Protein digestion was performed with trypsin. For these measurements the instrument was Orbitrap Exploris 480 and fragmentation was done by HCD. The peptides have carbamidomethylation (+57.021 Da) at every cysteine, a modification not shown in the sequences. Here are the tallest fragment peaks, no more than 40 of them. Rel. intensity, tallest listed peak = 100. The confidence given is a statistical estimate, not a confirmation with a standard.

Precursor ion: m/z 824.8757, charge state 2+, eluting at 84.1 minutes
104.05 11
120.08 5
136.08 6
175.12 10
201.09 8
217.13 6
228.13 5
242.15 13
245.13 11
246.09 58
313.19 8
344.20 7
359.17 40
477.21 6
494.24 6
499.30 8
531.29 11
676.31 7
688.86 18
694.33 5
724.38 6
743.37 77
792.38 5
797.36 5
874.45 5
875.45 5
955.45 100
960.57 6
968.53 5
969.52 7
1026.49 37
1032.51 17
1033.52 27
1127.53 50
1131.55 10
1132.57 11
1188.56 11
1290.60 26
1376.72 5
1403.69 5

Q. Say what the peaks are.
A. 175.12 = y1; 531.29 = y4; 743.37 = y6; 955.45 = y8; 1026.49 = y9; 1127.53 = y10; 1290.60 = y11; 1403.69 = y12; 246.09 = b2; 359.17 = b3; 694.33 = b6; 676.31 = b6-H2O; 228.13 = internal NL; 104.05 = M immonium; 136.08 = Y immonium

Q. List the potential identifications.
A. MNLYTAPDPDNIER - fairly high, 90%

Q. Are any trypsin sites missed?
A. There are none.